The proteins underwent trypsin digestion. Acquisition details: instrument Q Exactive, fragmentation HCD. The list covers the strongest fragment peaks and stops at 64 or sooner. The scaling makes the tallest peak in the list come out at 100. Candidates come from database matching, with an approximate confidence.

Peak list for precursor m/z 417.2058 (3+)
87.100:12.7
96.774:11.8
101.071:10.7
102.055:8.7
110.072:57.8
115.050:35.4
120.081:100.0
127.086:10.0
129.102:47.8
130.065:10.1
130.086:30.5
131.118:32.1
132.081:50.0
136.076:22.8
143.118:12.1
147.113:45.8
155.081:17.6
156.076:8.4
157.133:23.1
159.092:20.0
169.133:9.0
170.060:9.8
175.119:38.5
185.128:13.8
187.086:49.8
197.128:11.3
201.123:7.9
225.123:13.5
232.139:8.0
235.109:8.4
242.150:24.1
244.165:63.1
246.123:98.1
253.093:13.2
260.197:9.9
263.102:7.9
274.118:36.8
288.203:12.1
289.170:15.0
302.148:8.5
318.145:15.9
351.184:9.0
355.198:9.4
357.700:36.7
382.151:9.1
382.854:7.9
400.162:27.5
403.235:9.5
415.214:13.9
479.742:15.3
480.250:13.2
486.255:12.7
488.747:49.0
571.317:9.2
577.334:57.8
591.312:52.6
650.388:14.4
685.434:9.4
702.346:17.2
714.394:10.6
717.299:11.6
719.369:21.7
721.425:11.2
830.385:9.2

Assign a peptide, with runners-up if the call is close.
  SWFDHPGYIK (confidence 99%)

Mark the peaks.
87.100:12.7 ?
96.774:11.8 ?
101.071:10.7 ?
102.055:8.7 ?
110.072:57.8 imm(H)
115.050:35.4 ?
120.081:100.0 imm(F)
127.086:10.0 int(PG-CO)
129.102:47.8 y1-H2O
130.065:10.1 ?
130.086:30.5 y1-NH3
131.118:32.1 ?
132.081:50.0 ?
136.076:22.8 imm(Y)
143.118:12.1 ?
147.113:45.8 y1
155.081:17.6 int(PG)
156.076:8.4 ?
157.133:23.1 ?
159.092:20.0 imm(W)
169.133:9.0 ?
170.060:9.8 ?
175.119:38.5 ?
185.128:13.8 ?
187.086:49.8 ?
197.128:11.3 ?
201.123:7.9 ?
225.123:13.5 ?
232.139:8.0 ?
235.109:8.4 int(FD-CO)
242.150:24.1 ?
244.165:63.1 ?
246.123:98.1 a2
253.093:13.2 int(DH)
260.197:9.9 y2
263.102:7.9 int(FD)
274.118:36.8 b2
288.203:12.1 ?
289.170:15.0 y5²⁺
302.148:8.5 ?
318.145:15.9 int(PGY)
351.184:9.0 ?
355.198:9.4 ?
357.700:36.7 y6²⁺
382.151:9.1 ?
382.854:7.9 ?
400.162:27.5 int(FDH)
403.235:9.5 ?
415.214:13.9 y7²⁺
479.742:15.3 y8-H2O²⁺
480.250:13.2 ?
486.255:12.7 ?
488.747:49.0 y8²⁺
571.317:9.2 ?
577.334:57.8 y5
591.312:52.6 ?
650.388:14.4 ?
685.434:9.4 ?
702.346:17.2 ?
714.394:10.6 y6
717.299:11.6 ?
719.369:21.7 ?
721.425:11.2 ?
830.385:9.2 ?